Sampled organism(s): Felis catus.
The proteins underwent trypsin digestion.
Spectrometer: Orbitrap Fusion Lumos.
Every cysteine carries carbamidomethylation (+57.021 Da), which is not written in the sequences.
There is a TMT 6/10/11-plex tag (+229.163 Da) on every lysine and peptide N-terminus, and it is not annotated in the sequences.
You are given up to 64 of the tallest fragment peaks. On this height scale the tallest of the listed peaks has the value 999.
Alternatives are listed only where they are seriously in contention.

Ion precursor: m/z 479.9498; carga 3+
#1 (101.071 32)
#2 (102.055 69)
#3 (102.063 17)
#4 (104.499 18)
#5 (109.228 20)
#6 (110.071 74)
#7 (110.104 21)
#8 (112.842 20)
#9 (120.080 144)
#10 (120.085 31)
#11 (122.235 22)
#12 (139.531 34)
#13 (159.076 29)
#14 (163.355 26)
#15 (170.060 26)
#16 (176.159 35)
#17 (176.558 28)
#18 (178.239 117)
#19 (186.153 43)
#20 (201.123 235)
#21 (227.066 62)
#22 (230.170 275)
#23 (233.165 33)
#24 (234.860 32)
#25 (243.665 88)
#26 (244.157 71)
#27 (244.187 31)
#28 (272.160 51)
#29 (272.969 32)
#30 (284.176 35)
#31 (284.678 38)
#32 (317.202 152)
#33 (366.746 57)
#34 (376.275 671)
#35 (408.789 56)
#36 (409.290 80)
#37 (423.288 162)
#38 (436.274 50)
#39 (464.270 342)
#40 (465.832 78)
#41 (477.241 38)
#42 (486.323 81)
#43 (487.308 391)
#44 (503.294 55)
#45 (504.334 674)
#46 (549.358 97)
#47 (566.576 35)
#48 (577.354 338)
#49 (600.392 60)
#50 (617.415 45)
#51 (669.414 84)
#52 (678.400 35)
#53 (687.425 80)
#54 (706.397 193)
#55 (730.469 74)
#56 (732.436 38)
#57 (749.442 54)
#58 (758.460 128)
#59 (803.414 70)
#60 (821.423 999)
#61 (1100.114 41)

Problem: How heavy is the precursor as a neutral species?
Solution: Take the m/z, subtract 1.00728, multiply what remains by 3, and you get 1436.828 Da.

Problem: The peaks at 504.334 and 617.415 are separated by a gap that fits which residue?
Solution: Gap of 113.081 observed, consistent with residue mass 113.084 for leucine or isoleucine (L/I).

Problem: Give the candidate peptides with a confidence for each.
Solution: SFLEDIQK, 0.99

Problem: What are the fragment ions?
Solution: 101.07 immonium Q, 102.06 immonium E, 120.08 immonium F, 230.17 tag ion, 244.16 y2-NH3^2+, 317.20 b1, 376.28 y1, 436.27 a2, 464.27 b2, 486.32 y2-H2O, 487.31 y2-NH3, 504.33 y2, 549.36 a3, 577.35 b3, 600.39 y3-NH3, 617.42 y3, 678.40 a4, 706.40 b4, 803.41 b5-H2O, 821.42 b5

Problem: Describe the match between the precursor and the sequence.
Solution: Calculated m/z 479.9500 implies an error of -0.4 ppm.